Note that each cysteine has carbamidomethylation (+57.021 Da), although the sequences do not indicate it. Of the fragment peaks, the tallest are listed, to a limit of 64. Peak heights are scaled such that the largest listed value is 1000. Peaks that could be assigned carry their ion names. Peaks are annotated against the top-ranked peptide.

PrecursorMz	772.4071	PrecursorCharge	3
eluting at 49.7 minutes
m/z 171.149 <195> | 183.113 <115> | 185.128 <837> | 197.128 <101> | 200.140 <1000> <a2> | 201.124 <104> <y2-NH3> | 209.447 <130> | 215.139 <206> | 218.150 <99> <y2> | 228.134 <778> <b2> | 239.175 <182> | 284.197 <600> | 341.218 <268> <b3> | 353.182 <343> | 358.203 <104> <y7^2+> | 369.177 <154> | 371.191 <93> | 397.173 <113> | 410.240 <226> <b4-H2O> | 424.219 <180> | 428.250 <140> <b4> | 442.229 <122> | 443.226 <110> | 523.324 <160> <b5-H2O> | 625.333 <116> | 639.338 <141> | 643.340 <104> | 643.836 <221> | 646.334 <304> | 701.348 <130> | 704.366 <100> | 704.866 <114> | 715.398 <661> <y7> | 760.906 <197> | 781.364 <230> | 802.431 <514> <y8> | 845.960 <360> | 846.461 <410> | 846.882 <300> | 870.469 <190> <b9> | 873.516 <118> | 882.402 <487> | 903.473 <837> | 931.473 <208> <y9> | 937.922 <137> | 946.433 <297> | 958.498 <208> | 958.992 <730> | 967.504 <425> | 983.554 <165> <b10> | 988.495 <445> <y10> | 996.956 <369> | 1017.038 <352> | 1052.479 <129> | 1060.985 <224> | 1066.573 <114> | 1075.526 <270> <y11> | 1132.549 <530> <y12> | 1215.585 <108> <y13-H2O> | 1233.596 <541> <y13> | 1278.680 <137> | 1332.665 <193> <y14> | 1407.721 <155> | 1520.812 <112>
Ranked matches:
#1 NILSLSQGGIVTGSGESPSAELAK - almost certain, 99%
Modifications: none
Elemental formula: C98H167N27O37
Monoisotopic mass: 2314.2016 Da
Precursor mass error: -0.9 ppm
Backbone bonds with an ion: 13 of 23
Protein match: Heat shock protein (htpG, P74702)
Residues: 596-619
Protein's organism: Synechocystis sp.
Residues the ladder does not order: N1-I2, L5-G9, P18-L22, A23-K24

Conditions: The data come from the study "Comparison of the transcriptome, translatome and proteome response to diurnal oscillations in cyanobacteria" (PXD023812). Origin (species): Synechocystis sp. PCC 6803 substr. GT-I. Experimental condition: strain: PCC 6803 substrain GT-I; material: cells; medium: BG-11; setting: turbidostat photobioreactor, artificial day-night light regime, 7% CO2. The digestion used trypsin. Spectra were acquired by HCD fragmentation; the instrument was Q Exactive HF.